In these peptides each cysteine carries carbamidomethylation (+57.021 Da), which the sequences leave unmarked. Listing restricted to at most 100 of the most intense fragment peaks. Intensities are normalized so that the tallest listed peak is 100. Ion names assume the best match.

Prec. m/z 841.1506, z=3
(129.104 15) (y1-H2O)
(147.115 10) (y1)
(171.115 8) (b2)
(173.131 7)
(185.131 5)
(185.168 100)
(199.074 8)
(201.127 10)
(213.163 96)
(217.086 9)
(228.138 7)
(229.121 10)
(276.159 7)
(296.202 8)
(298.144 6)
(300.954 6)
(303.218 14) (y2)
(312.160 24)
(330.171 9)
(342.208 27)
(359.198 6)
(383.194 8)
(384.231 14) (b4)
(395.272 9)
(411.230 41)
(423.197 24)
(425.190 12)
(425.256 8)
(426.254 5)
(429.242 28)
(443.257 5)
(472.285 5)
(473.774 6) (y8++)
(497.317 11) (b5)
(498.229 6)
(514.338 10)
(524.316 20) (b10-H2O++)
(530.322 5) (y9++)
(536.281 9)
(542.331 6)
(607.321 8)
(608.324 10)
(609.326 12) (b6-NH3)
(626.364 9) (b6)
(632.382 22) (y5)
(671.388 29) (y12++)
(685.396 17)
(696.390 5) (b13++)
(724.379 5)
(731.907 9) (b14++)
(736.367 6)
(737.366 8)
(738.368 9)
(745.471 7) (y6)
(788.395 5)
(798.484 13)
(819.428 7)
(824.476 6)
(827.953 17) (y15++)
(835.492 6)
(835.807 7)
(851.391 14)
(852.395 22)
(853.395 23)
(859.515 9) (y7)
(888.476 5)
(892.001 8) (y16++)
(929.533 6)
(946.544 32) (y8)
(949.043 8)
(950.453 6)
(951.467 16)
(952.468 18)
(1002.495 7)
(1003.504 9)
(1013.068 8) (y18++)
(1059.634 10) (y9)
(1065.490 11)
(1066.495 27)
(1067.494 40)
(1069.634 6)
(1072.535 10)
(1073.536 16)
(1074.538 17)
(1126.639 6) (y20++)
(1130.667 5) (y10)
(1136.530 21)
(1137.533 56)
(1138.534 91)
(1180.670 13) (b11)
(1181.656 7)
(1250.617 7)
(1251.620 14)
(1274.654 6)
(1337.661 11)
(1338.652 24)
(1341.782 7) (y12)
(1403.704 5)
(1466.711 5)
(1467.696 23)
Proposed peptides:
1. IGVNLELKPTDPNALSNITLDRK, probability 0.99
Modified residues: none | Formula: C110H189N31O36 | Theoretical neutral mass: 2520.3912 Da | Bond coverage: 16 of 22 | Order not shown by the fragments: I1-G2, P9-D11, P12-N13, T19-D21

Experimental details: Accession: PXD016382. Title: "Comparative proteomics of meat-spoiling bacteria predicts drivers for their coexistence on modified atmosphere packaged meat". For digestion, trypsin was used. Spectra were acquired by HCD fragmentation; the instrument was Q Exactive HF-X.